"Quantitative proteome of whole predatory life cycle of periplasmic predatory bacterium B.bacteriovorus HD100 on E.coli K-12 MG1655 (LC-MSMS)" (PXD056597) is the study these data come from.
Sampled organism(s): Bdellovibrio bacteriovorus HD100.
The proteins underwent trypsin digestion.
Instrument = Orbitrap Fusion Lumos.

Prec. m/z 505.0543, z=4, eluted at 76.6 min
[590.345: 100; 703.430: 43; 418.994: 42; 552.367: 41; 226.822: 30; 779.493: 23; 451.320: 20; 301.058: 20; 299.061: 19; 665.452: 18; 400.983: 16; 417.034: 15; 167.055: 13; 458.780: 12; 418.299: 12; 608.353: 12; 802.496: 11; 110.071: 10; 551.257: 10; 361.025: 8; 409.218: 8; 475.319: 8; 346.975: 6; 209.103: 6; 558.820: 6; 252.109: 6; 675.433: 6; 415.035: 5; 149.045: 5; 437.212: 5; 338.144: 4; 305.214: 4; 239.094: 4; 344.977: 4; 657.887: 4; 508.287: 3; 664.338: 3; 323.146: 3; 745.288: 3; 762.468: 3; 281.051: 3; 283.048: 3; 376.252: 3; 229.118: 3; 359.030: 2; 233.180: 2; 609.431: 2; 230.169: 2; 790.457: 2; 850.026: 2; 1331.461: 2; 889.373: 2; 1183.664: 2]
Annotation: 590.345 b3 | 703.430 b4 | 552.367 y2 | 779.493 y4 | 451.320 y1 | 665.452 y3 | 458.780 y5++ | 418.299 b1 | 608.353 y8++ | 802.496 b5 | 110.071 imm. H | 475.319 b2 | 209.103 internal AH | 558.820 y7++ | 252.109 internal HN | 675.433 a4 | 437.212 internal VEAH | 338.144 internal EAH | 305.214 whole tag | 657.887 y9++ | 323.146 internal AHN | 762.468 y4-NH3 | 229.118 internal DI
Interpretation: [+304.2071]-LGDIVVEAHNITK[+304.2071] - 0.99
Modifications: a TMTpro tag on the N-terminus and a TMTpro tag on K13; Elemental formula: C78[13C]14H155N19[15N]4O26; Precursor error: +0.8 ppm; Intensity explained: 60%; Backbone bonds with an ion: 11 of 12; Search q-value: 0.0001; Protein: Energy-dependent translational throttle protein EttA (ettA, Q6MNC7); Residues: 323-335; Taxon: Bdellovibrio bacteriovorus; Order not shown by the fragments: E7-A8